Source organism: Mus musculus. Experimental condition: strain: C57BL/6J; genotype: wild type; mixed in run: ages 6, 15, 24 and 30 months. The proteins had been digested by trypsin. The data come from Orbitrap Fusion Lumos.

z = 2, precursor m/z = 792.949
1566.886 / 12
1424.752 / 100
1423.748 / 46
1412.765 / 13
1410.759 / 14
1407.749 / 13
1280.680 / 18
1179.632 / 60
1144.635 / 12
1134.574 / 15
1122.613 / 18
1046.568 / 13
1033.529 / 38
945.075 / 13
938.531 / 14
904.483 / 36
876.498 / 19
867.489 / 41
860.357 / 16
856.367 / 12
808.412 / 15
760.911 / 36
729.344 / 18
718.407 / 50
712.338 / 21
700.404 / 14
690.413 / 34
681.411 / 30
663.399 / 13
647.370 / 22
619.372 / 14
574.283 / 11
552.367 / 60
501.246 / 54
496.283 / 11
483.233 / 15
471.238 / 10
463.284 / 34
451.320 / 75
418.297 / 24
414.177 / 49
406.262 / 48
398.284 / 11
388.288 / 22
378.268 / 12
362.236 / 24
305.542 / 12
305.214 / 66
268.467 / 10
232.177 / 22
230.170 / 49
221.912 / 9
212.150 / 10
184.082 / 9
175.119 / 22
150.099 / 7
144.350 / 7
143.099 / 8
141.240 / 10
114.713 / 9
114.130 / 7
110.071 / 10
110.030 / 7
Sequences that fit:
#1 (tmtpro)-TGPSAWETK(tmtpro) - firm
Formula: C59[13C]14H115N13[15N]4O21; Calculated mass: 1583.8805 Da; Matched intensity: 45%; Bonds covered: 7 of 8; Protein: Protein-L-isoaspartate O-methyltransferase domain-containing protein 2 (Pcmtd2, Q8BHD8); Location: 201-209; Stretches of unproven order: P3-S4
Peak assignments: 451.320 y1; 552.367 y2; 681.411 y3; 867.489 y4; 938.531 y5; 1122.613 y7; 1179.632 y8; 406.262 b1; 463.284 b2; 647.370 b4; 718.407 b5; 904.483 b6; 1033.529 b7; 1134.574 b8; 663.399 y3-H2O; 378.268 a1; 619.372 a4; 690.413 a5; 305.214 tag ion